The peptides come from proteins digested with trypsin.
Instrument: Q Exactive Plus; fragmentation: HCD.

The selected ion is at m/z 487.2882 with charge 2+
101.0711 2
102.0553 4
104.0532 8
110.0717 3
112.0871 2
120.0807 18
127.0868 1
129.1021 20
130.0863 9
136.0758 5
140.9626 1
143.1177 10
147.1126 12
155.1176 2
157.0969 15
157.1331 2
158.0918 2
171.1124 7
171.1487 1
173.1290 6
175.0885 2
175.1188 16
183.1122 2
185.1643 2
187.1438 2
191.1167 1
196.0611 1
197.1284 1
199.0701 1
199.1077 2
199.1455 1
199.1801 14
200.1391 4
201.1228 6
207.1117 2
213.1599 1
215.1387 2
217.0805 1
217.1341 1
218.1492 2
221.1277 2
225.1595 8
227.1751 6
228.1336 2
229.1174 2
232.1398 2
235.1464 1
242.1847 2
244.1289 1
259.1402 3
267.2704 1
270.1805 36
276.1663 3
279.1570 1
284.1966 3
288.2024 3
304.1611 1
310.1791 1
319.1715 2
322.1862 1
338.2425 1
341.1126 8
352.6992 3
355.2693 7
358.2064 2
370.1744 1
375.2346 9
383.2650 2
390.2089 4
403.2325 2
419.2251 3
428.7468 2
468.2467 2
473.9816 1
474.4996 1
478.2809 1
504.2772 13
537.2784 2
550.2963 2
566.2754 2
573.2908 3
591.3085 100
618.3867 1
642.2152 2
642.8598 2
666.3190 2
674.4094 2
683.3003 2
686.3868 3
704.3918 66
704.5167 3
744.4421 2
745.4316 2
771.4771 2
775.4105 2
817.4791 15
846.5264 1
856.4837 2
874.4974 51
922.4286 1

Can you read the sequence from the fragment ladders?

Taking the precursor at m/z 487.2882 with its charge of 2+, we get a neutral mass of 972.562 Da.

y series read C-terminus first; origin at water plus a proton (19.018):
y1 175.1188: +156.1010 = R
y2 276.1663: +101.0475 = T
y3 375.2346: +99.0683 = V
y4 504.2772: +129.0426 = E
y5 591.3085: +87.0313 = S
y6 704.3918: +113.0833 = L/I
y7 817.4791: +113.0873 = L/I
y8 874.4974: +57.0183 = G
From the final y ion to the full peptide (MH+): 99.07 = V

b-ion ladder, read starting at the N-terminus, from a single proton (1.007):
b(n) 157.0969: +156.0896 = a gap, perhaps R, or G + V
b(n) 270.1805: +113.0836 = L/I
b(n) 383.2650: +113.0845 = L/I

The peptide in the match is VGLLSEVTR, at 972.560 Da by calculation. Telling L from I takes more than these masses.

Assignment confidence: secure
Peaks accounted for: {"y(5)": 591.3085, "y(6)": 704.3918, "y(8)": 874.4974, "b(3)": 270.1805, "a(2)": 129.1021, "y(1)": 175.1188, "b(2)": 157.0969, "y(7)": 817.4791, "int. LL-CO": 199.1801, "y(4)": 504.2772, "int. GL-CO": 143.1177, "y(3)": 375.2346, "int. GL": 171.1124, "a(4)": 355.2693, "int. LL": 227.1751, "int. LS": 201.1228, "int. LS-CO": 173.1290, "E immonium": 102.0553, "y(2)": 276.1663, "y(2)-NH3": 259.1402, "int. GLL": 284.1966, "y(6)-H2O": 686.3868, "y(6)(2+)": 352.6992, "y(8)-H2O(2+)": 428.7468, "y(3)-NH3": 358.2064, "b(4)": 383.2650, "a(3)": 242.1847, "y(8)-H2O": 856.4837, "R-NH3 immonium": 112.0871, "int. LS-H2O": 183.1122, "int. EV": 229.1174, "y(1)-NH3": 158.0918, "y(4)-NH3(2+)": 244.1289, "int. SE": 217.0805, "p-H2O(2+)": 478.2809, "int. SE-H2O": 199.0701}